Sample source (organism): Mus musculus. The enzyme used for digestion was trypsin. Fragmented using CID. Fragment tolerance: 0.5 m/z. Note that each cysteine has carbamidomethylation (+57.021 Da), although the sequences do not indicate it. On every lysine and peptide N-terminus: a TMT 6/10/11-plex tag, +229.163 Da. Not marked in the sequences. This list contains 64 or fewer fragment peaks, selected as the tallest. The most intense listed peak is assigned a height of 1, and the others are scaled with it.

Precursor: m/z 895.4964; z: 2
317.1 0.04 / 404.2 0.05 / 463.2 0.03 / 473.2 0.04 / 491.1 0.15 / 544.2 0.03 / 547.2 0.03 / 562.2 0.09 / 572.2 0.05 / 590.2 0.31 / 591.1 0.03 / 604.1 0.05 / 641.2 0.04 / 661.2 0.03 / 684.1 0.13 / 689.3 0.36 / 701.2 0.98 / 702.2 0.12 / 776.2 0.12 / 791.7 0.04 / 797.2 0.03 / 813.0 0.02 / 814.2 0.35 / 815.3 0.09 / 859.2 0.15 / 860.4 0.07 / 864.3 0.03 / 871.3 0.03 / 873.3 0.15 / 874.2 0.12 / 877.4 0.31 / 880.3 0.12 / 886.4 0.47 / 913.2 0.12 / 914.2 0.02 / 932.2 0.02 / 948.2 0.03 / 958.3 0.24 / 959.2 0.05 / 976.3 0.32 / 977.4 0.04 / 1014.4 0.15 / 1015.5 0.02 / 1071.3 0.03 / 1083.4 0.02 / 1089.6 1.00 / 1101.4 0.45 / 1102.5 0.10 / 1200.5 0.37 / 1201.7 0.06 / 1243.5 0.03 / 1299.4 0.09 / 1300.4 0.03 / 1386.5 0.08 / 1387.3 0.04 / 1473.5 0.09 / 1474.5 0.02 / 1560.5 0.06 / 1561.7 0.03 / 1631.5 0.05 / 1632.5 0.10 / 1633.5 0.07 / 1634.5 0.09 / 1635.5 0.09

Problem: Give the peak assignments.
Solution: 547.2 is y5 | 604.1 is y6 +G | 701.2 is y7 +P | 814.2 is y8 +L | 913.2 is y9 +V | 1014.4 is y10 +T | 1101.4 is y11 +S | 1200.5 is y12 +V | 1299.4 is y13 +V | 1386.5 is y14 +S | 1473.5 is y15 +S | 317.1 is b1 +S | 491.1 is b3 +SS | 590.2 is b4 +V | 689.3 is b5 +V | 776.2 is b6 +S | 877.4 is b7 +T | 976.3 is b8 +V | 1089.6 is b9 +L | 1243.5 is b11 +PG | 684.1 is y7-NH3 | 797.2 is y8-NH3 | 1083.4 is y11-H2O | 641.2 is y13-H2O++ | 473.2 is b3-H2O | 572.2 is b4-H2O | 859.2 is b7-H2O | 958.3 is b8-H2O | 463.2 is a3 | 562.2 is a4 | 661.2 is a5 | 886.4 is prec-H2O++ | 591.1 is b4 iso1 | 702.2 is y7 iso1 | 815.3 is y8 iso1 | 914.2 is y9 iso1 | 959.2 is b8-H2O iso1 | 977.4 is b8 iso1 | 1015.5 is y10 iso1 | 1102.5 is y11 iso1 | 1300.4 is y13 iso1 | 1387.3 is y14 iso1 | 1474.5 is y15 iso1

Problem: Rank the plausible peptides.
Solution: SSSVVSTVLPGPSSTR (very high, 99%)

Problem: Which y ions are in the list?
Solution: y5, y6, y7, y8, y9, y10, y11, y12, y13, y14 and y15.

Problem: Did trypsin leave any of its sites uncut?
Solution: Zero missed sites.

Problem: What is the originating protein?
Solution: SEC24 homolog B, COPII coat complex component (Sec24b, Q80ZX0), residues 299 to 314.